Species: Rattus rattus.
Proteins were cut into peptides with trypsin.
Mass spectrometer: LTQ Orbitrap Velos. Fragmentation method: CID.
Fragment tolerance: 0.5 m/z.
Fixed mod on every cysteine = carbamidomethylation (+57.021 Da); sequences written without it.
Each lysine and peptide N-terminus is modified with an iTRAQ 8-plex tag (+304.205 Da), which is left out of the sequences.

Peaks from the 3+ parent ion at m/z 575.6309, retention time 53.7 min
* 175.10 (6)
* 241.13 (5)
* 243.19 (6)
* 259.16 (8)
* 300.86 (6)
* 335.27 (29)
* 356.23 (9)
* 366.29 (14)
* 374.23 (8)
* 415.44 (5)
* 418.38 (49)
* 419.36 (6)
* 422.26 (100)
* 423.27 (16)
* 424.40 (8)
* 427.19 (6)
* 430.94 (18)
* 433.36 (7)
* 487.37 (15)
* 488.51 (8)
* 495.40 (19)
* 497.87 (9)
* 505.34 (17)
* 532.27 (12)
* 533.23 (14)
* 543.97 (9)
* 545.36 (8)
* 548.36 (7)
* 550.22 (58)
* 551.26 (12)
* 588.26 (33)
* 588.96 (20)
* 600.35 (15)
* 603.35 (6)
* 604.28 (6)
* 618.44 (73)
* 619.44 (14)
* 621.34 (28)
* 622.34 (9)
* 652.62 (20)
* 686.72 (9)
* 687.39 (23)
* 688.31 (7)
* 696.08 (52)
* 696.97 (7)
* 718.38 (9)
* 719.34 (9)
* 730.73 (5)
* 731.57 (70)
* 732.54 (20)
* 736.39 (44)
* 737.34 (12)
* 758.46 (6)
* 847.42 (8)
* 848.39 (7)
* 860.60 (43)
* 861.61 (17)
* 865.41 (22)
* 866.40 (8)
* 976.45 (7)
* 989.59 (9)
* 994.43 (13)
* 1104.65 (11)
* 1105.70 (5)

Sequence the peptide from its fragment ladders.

The precursor at m/z 575.6309, charge 3+, has a neutral mass of 1723.871 Da.

y series | from C-terminus | start H2O + H+ (19.018):
y1 175.10: +156.08 = R
y2 335.27: +160.17 = C(+57.02)
y3 422.26: +86.99 = S
y4 550.22: +127.96 = Q
y5 621.34: +71.12 = A
y6 736.39: +115.05 = D
y7 865.41: +129.02 = E
y8 994.43: +129.02 = E
Final y -> MH+: 730.45 = an unread stretch

Stepping through the b ions from the N-terminus, beginning from a proton (1.007):
b1 418.38: +417.37 = L/I with the terminal +304.21
b2 505.34: +86.96 = S
b3 618.44: +113.10 = L/I
b4 731.57: +113.13 = L/I
b5 860.60: +129.03 = E
b6 989.59: +128.99 = E
b7 1104.65: +115.06 = D

The sequence assigned to this spectrum is LSLLEEDAQSCR, and its computed mass is 1723.872 Da. Note that the steps do not separate L from I.

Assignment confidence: 99%
Annotated peaks: 175.10 [y1 +R]; 335.27 [y2 +C]; 422.26 [y3 +S]; 550.22 [y4 +Q]; 621.34 [y5 +A]; 736.39 [y6 +D]; 865.41 [y7 +E]; 433.36 [y7 2+]; 994.43 [y8 +E]; 497.87 [y8 2+]; 418.38 [b1 +L]; 505.34 [b2 +S]; 618.44 [b3 +L]; 731.57 [b4 +L]; 860.60 [b5 +E]; 430.94 [b5 2+]; 989.59 [b6 +E]; 495.40 [b6 2+]; 1104.65 [b7 +D]; 588.26 [b8 2+ +A]; 652.62 [b9 2+ +Q]; 696.08 [b10 2+ +S]; 532.27 [y4-H2O]; 533.23 [y4-NH3]; 603.35 [y5-H2O]; 604.28 [y5-NH3]; 718.38 [y6-H2O]; 847.42 [y7-H2O]; 976.45 [y8-H2O]; 545.36 [y9-H2O 2+]; 487.37 [b2-H2O]; 543.97 [b7-H2O 2+]; 419.36 [b1 isotope]; 423.27 [y3 isotope]; 551.26 [y4 isotope]; 619.44 [b3 isotope]; 622.34 [y5 isotope]; 732.54 [b4 isotope]; 737.34 [y6 isotope]; 861.61 [b5 isotope]; 866.40 [y7 isotope]; 1105.70 [b7 isotope]